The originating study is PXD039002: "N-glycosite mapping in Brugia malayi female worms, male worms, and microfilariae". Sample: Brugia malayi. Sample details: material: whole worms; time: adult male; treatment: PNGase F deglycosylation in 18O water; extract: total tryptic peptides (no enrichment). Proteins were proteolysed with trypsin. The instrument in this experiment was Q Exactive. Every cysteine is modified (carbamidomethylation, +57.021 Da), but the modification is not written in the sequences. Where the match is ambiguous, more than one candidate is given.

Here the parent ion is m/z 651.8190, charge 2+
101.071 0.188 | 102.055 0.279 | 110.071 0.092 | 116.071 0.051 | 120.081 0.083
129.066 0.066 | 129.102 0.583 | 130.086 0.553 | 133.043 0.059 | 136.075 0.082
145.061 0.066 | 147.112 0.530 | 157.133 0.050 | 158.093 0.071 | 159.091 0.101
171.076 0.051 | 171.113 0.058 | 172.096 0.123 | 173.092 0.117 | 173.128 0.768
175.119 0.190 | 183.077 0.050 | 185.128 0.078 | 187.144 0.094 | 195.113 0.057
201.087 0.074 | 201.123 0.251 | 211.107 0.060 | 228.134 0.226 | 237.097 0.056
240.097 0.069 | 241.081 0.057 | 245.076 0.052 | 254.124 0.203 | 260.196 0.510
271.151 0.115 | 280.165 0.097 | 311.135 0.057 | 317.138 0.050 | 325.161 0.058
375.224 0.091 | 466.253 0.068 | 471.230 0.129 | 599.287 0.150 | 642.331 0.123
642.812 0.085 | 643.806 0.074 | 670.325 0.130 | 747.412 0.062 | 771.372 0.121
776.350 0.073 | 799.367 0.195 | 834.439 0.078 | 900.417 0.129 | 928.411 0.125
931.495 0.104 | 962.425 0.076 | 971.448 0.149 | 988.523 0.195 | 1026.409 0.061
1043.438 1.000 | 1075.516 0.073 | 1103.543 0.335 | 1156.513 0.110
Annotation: 147.112 y1, 260.196 y2, 375.224 y3, 271.151 b2, 471.230 b4, 599.287 b5, 670.325 b6, 799.367 b7, 928.411 b8, 1043.438 b9, 1156.513 b10, 129.102 y1-18, 130.086 y1-17, 254.124 b2-17, 325.161 b3-17, 1026.409 b9-17, 642.331 a6, 771.372 a7, 900.417 a8, 642.812 parent-18(2+), 173.092 int AE-28, 183.077 int AE-18, 201.087 int AE, 245.076 int ED, 101.071 imm. Q, 102.055 imm. E
Peptide: NRAEQAEEDLK
Reliability: 0.99
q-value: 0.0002